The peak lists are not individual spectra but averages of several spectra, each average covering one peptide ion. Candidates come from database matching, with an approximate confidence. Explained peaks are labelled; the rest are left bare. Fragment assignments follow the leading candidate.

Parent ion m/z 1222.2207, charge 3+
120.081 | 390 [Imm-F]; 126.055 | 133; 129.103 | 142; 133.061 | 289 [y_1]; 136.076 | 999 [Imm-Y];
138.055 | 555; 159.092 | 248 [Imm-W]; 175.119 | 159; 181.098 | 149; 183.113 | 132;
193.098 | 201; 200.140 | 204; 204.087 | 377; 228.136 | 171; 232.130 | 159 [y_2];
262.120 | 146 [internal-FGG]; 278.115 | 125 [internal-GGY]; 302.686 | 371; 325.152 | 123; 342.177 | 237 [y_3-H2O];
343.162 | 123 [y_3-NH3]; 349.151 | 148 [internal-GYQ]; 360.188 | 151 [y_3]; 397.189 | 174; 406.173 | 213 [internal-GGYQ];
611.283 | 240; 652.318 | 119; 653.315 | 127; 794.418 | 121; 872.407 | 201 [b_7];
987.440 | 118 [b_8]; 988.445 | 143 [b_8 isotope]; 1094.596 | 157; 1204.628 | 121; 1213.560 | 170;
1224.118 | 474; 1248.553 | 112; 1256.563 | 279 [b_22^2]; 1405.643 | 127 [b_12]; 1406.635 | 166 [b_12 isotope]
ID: LGWSQYHDTGFINNN[+0.9840]GPTHENQLGAGAFGGYQVN
P(correct): 40%
Not ruled out: LGWSQYHDTGFINN[+0.9840]NGPTHENQLGAGAFGGYQVN [5%]; LGWSQYHDTGFINNNGPTHEN[+0.9840]QLGAGAFGGYQVN [5%]; LGWSQYHDTGFIN[+0.9840]NNGPTHENQLGAGAFGGYQVN [5%]

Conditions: Sample species: Escherichia coli. Fragmentation used: HCD.